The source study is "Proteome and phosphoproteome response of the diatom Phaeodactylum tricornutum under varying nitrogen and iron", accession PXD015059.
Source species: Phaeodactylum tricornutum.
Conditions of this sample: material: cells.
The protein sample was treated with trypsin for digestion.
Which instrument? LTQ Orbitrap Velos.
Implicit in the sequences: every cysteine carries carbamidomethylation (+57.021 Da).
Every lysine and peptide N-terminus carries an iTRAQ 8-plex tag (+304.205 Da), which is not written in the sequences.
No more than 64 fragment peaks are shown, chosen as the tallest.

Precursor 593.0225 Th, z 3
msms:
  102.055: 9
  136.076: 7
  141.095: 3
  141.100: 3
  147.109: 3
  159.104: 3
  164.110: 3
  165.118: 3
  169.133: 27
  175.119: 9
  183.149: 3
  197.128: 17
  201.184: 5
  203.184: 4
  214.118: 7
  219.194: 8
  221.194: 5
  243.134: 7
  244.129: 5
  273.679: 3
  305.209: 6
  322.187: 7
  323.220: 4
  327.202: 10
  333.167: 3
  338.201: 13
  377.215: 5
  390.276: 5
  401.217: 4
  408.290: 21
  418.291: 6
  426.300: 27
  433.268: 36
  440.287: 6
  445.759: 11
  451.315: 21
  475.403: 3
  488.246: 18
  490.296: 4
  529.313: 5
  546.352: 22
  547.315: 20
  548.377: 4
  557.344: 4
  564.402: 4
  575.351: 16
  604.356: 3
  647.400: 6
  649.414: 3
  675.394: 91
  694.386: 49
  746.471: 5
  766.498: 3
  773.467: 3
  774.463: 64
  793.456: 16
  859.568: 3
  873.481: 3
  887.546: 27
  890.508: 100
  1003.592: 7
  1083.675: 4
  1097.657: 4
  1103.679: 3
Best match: QLEVLPVFGITTR
Confidence in the match: 0.99
Modified residues: only the fixed ones; Elemental formula: C75[13C]7H137N20[15N]O22; Monoisotopic mass: 1776.0452 Da; Mass error: +0.3 ppm; Matched intensity: 68%; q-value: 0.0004; Protein's organism: Phaeodactylum tricornutum; Residues whose order the peaks leave open: none
Matched peaks: 102.055 (Imm-E), 169.133 (PV-CO internal), 175.119 (y1+), 197.128 (PV internal), 243.134 (LE internal), 305.209 (tag ion), 377.215 (y3+), 401.217 (PVFG internal), 433.268 (b1+), 445.759 (y8++), 490.296 (y4+), 529.313 (y5-H2O+), 546.352 (b2+), 547.315 (y5+), 647.400 (a3+), 675.394 (b3+), 694.386 (y6+), 746.471 (a4+), 774.463 (b4+), 793.456 (y7+), 873.481 (y8-NH3+), 887.546 (b5+), 890.508 (y8+), 1003.592 (y9+), 1083.675 (b7+)